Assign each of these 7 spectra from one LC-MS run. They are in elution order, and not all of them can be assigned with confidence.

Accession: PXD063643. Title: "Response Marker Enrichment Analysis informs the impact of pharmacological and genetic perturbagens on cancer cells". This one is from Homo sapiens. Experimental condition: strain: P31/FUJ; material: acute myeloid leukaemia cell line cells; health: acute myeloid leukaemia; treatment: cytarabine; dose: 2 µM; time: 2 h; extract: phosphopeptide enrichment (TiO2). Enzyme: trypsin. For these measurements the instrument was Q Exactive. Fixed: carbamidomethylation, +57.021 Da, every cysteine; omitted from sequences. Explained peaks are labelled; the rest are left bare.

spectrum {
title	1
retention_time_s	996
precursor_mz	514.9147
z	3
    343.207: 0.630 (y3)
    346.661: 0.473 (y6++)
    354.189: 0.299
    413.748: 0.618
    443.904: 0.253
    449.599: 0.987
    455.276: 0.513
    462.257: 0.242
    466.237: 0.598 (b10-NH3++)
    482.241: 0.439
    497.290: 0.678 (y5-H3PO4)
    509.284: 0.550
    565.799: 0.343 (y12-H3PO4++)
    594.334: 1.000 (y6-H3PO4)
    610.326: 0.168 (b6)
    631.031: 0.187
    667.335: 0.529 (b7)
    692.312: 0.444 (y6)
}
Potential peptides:
* DAKPPTGPSPAT(+79.97)PAR (confidence 90%)
Calculated mass: 1541.7239 Da
Protein match: P2Y purinoceptor 2 (P2RY2, P41231)

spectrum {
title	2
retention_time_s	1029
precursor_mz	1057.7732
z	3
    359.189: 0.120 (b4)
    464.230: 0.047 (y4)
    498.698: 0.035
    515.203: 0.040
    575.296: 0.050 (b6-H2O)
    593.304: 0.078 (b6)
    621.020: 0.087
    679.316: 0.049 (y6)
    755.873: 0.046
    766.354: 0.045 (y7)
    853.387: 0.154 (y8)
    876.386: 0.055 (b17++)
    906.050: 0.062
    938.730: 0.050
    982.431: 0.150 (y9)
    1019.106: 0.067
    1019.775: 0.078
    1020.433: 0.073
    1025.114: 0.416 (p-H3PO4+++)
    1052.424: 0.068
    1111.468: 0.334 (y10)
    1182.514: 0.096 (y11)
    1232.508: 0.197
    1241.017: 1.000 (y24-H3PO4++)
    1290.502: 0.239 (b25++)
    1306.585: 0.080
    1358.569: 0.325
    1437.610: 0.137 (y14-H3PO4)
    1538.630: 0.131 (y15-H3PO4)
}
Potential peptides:
* GSLTPHPAACDKDGQTDS(+79.97)AAEESSSQETSK (confidence 80%)
* GSLTPHPAACDKDGQT(+79.97)DSAAEESSSQETSK (confidence 10%)
Protein match: Peregrin (BRPF1, P55201)

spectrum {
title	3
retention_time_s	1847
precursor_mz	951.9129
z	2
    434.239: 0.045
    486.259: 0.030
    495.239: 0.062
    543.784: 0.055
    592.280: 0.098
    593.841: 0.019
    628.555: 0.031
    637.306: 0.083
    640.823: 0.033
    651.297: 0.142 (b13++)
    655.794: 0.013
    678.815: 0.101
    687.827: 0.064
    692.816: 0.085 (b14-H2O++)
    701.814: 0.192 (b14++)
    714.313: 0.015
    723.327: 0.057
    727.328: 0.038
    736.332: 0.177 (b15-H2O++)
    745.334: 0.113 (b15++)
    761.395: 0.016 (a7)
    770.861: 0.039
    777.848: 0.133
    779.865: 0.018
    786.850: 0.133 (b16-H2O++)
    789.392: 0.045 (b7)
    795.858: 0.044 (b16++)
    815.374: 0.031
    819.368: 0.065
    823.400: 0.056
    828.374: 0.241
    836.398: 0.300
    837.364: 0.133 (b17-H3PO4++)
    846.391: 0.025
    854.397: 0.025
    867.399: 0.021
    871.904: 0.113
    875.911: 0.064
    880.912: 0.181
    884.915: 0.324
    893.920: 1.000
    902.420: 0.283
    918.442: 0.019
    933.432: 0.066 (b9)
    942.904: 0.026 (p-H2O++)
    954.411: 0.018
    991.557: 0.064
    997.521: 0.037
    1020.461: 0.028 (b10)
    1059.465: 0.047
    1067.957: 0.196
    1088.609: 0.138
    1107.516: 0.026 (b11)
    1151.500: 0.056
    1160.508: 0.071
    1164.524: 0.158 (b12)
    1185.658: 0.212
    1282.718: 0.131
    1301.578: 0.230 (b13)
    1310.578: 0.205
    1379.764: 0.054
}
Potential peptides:
* DSRPSFVGSSSGHTSTT(+79.97)L (confidence 50%)
* DSRPSFVGSSSGHTST(+79.97)TL (confidence 25%)
* DSRPSFVGSSSGHTS(+79.97)TTL (confidence 15%)
* DSRPSFVGSSSGHT(+79.97)STTL (confidence 10%)
Protein match: C-X-C chemokine receptor type 2 (CXCR2, P25025)

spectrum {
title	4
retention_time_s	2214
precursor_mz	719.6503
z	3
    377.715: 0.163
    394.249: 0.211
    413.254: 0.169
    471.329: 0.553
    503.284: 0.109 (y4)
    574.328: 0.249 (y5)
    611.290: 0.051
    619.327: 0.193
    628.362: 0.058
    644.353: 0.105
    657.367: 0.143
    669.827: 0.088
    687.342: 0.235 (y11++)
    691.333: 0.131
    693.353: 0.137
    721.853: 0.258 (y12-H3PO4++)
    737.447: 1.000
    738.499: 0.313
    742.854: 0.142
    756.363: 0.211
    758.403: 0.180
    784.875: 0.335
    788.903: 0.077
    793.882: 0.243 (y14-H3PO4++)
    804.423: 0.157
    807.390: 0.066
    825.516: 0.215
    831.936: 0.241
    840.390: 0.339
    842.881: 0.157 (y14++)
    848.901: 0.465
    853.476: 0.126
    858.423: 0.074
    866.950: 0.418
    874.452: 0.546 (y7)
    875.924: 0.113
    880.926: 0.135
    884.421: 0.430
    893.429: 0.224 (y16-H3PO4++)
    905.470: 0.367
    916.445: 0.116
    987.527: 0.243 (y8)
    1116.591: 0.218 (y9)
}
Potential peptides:
* SWAQGSS(+79.97)EQELHYASLQR (confidence 90%)
* SWAQGS(+79.97)SEQELHYASLQR (confidence 10%)
Calculated mass: 2155.9324 Da
Protein match: Leukocyte-specific transcript 1 protein (LST1, O00453)

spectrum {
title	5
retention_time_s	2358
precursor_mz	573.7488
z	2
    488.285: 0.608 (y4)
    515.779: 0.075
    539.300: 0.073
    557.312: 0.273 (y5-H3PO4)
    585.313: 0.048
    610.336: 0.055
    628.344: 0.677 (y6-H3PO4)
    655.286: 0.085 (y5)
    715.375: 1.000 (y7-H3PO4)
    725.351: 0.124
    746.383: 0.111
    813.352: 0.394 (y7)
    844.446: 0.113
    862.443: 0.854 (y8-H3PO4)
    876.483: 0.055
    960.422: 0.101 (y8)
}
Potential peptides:
* GEFSAS(+79.97)PMLK (confidence 99%)
Calculated mass: 1145.4828 Da
Protein match: Serine/arginine repetitive matrix protein 2 (SRRM2, Q9UQ35)

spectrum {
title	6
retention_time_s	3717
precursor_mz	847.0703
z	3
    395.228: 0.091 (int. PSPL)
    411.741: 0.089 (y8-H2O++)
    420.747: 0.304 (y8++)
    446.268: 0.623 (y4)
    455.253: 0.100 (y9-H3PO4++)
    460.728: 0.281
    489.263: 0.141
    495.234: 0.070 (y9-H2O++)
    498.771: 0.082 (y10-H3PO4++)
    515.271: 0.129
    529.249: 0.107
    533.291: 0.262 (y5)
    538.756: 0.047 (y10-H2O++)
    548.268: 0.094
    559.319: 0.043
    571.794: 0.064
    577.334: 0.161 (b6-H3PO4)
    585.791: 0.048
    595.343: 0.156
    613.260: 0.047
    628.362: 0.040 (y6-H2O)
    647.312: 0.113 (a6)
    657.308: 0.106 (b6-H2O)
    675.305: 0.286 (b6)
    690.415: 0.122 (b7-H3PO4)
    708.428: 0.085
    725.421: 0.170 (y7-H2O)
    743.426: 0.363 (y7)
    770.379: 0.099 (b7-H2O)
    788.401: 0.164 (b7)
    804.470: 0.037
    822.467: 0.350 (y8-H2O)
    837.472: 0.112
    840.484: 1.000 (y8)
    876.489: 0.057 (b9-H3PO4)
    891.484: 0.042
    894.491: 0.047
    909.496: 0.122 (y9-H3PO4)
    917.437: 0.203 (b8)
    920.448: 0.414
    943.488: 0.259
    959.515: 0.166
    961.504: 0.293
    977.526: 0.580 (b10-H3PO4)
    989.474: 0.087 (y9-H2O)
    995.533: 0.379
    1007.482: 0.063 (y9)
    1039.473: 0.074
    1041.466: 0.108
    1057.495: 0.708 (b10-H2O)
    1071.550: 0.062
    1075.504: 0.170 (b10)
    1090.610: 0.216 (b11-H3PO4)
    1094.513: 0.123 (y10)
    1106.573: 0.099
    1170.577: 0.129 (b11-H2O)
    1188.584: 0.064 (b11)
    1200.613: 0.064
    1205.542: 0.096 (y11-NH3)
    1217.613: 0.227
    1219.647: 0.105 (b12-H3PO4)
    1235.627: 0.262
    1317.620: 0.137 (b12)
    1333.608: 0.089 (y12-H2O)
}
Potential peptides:
* T(+79.97)PSPLVLEGTIEQSS(+79.97)PPLSPTTK (confidence 80%)
* T(+79.97)PSPLVLEGTIEQSSPPLS(+79.97)PTTK (confidence 10%)
* TPS(+79.97)PLVLEGTIEQSS(+79.97)PPLSPTTK (confidence 10%)
Protein match: Lymphocyte-specific protein 1 (LSP1, P33241)

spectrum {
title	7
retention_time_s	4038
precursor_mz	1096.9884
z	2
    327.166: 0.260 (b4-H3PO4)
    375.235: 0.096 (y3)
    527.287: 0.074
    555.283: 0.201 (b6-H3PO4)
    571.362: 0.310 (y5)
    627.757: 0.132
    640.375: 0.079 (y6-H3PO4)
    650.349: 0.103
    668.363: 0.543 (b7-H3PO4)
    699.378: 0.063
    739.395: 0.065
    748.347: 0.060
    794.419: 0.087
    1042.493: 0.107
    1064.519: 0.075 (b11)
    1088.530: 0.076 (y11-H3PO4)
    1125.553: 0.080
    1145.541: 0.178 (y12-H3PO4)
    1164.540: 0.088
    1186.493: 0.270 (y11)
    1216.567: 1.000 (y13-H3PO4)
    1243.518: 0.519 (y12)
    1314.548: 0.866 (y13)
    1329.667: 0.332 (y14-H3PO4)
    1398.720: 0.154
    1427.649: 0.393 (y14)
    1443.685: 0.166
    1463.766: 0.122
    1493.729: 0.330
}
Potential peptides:
* SGS(+79.97)IVELIAGGGSSCS(+79.97)PVLSR (confidence 45%)
* S(+79.97)GSIVELIAGGGSSCS(+79.97)PVLSR (confidence 45%)
* something else (confidence 10%)
Protein match: Huntingtin (HTT, P42858)